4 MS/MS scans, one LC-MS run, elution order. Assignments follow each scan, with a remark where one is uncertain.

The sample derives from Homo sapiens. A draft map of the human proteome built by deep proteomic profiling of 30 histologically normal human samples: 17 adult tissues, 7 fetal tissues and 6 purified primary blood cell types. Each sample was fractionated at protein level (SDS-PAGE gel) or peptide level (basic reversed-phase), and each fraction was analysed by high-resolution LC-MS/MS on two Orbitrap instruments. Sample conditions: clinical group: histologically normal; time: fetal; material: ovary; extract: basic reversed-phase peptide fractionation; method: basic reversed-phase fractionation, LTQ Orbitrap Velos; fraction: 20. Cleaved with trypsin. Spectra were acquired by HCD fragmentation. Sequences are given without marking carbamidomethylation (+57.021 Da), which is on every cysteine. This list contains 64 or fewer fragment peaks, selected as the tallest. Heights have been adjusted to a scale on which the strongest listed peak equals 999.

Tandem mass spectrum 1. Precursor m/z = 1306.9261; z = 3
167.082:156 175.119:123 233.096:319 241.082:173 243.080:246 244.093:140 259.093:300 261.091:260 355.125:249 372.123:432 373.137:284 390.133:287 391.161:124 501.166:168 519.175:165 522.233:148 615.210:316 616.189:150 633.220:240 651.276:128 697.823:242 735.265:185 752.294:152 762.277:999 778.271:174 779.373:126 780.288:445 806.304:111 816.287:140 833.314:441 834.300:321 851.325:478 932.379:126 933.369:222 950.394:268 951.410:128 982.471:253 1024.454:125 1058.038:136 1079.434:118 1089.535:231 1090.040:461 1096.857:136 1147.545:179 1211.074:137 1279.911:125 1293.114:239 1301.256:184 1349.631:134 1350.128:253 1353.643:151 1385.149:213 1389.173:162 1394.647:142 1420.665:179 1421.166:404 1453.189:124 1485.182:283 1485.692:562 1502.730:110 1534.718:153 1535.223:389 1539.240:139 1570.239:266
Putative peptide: EMEENFAVEAANYQDTIGRLQDEIQNMKEEM(+15.99)AR (confidence 0.99)
Bonds covered: 19 of 32
Annotation:
mz,ion
762.277,b6-H2O
1485.692,y25++ isotope
851.325,b7
1090.040,y18++ isotope
780.288,b6
833.314,b7-H2O
372.123,b3-H2O
1421.166,y24++ isotope
1535.223,y26++ isotope
834.300,b7-NH3
233.096,a2
615.210,b5-H2O
259.093,int. EE
390.133,b3
373.137,int. EEN
1485.182,y25++
950.394,b8
1570.239,y27++
261.091,b2
982.471,y16++
1350.128,y22++ isotope
355.125,int. EEN-H2O
243.080,b2-H2O
697.823,y11++
633.220,b5
1089.535,y18++
933.369,b8-NH3
1385.149,y23++
1301.256,parent-NH3+++
1420.665,y24++
241.082,int. EE-H2O
501.166,b4-H2O
519.175,b4
1534.718,y26++
752.294,a6
616.189,b5-NH3
522.233,y4
1394.647,y11
244.093,int. EN
1211.074,y20++
1349.631,y22++
651.276,y5
932.379,b8-H2O
779.373,y6
1024.454,y8
1453.189,y25-CH4SO++
391.161,int. ENF
175.119,y1
1079.434,b9
1502.730,y26-CH4SO++

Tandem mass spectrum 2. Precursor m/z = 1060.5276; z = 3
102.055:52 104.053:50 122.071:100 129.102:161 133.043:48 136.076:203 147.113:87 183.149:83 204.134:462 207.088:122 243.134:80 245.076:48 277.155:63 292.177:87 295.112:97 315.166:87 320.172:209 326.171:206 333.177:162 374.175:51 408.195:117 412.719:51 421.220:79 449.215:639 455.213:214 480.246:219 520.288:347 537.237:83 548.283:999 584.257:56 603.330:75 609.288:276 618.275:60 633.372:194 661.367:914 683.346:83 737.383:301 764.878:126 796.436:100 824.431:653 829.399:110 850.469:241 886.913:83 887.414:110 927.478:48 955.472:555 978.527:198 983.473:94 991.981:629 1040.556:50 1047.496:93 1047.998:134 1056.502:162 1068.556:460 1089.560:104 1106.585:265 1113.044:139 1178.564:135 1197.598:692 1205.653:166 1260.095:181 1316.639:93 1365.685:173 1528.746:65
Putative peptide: (+42.01)-HGLEVIYTIEPIDEYCVQQLKEFEGK (confidence 0.99)
Bonds covered: 17 of 25
Annotation:
mz,ion
991.981,y16++
204.134,y2
737.383,y6
609.288,y5
1106.585,y9
850.469,y7
480.246,y4
455.213,int. EPID
326.171,int. PID
136.076,immonium Y
978.527,y8
1365.685,y11
1205.653,y10
1056.502,y17++
333.177,y3
129.102,y1-H2O
1113.044,y18++
1047.998,y17-NH3++
764.878,y12++
829.399,y13++
887.414,y14++ isotope
1089.560,y9-NH3
983.473,y16-NH3++
1047.496,y17-H2O++
147.113,y1
315.166,y3-H2O
683.346,y11++
886.913,y14++
243.134,int. LE
603.330,y10++
1528.746,y12
277.155,int. IY
618.275,int. PIDEY
102.055,immonium E
133.043,immonium C(cam)
245.076,int. DE

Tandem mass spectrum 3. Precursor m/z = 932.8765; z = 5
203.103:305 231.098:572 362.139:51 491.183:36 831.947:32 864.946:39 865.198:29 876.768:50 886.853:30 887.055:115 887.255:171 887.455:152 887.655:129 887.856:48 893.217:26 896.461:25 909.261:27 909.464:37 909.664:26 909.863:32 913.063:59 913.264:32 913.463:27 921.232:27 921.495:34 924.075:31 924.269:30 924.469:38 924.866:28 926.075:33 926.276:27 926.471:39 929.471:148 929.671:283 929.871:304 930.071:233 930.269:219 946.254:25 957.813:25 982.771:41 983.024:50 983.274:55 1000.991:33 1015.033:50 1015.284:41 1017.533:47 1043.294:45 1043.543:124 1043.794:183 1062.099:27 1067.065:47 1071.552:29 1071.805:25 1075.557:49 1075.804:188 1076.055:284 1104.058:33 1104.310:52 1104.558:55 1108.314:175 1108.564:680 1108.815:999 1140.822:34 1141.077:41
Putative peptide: TEMENEFVLIKKDVDEAYMNKVELESRLEGLTDEINFLR (confidence 0.60)
Annotation:
mz,ion
231.098,b2
203.103,a2
929.871,parent-NH3^5 2nd isotope
929.671,parent-NH3^5 isotope
930.071,parent-NH3^5 3rd isotope
887.255,y37^5 2nd isotope
887.455,y37^5 3rd isotope
929.471,parent-NH3^5
887.055,y37^5 isotope
362.139,b3
1017.533,y17++
1067.065,y18++
491.183,b4
831.947,y14++
886.853,y37^5

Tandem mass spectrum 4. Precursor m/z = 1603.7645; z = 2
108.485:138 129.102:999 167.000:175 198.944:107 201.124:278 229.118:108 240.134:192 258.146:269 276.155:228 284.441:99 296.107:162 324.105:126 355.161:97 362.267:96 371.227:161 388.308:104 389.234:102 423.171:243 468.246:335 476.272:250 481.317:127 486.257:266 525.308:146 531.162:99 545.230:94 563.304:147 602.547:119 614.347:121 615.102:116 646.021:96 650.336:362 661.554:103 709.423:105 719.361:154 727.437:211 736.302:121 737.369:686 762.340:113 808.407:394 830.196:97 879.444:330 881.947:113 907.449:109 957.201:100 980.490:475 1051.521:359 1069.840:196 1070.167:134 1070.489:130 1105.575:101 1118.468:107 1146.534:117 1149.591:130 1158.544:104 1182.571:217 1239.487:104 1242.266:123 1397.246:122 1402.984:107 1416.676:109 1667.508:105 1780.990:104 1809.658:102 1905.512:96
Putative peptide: DIKEK(+43.01)LCYVALDFEQEMATAASSSSLEK (confidence 0.90)
Bonds covered: 12 of 27
Annotation:
mz,ion
129.102,y1-H2O
737.369,y7
980.490,y10
808.407,y8
650.336,y6
1051.521,y11
468.246,b4-H2O
879.444,y9
201.124,a2
258.146,y2-H2O
486.257,b4
476.272,y4
423.171,int. CYV
276.155,y2
1182.571,y12
371.227,y3-H2O
719.361,y7-H2O
563.304,y5
229.118,b2